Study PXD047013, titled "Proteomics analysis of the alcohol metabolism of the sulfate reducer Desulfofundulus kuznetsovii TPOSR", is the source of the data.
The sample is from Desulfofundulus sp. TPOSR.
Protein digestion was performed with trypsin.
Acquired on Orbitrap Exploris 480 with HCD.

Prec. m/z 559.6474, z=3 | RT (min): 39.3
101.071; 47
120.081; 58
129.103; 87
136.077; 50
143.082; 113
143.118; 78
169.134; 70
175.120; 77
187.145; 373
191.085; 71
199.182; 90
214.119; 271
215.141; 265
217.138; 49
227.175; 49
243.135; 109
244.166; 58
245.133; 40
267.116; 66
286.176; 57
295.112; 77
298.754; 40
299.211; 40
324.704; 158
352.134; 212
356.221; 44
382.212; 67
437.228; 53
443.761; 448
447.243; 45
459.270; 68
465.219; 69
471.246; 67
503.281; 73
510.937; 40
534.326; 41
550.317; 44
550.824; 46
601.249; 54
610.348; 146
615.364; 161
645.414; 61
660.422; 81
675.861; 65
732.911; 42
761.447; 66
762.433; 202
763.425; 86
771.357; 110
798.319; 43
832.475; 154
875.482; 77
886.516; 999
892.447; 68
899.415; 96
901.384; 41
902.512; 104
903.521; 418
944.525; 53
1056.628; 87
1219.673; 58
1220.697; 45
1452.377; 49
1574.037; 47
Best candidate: GGVLMYGIPEFRLPK [0.99]
Modifications: none; Formula: C79H125N19O19S; Calculated monoisotopic mass: 1675.9120 Da; Share of listed intensity explained: 38%; Backbone bonds with an ion: 7 of 14; Precursor neutral mass: 1675.920 Da; Termini: one end was not made by the enzyme; Order not shown by the fragments: G1-V3, G7-I8, P9-E10, F11-L13, P14-K15
Labelled peaks: {"immonium F": 120.08, "y1-H2O": 129.10, "immonium Y": 136.08, "b3": 214.12, "y2": 244.17, "int(MYG)": 352.13, "y7^2+": 443.76, "int(LMYG)": 465.22, "y10^2+": 610.35, "y5": 660.42, "y11^2+": 675.86, "y7": 886.52, "y9": 1056.63, "y10": 1219.67}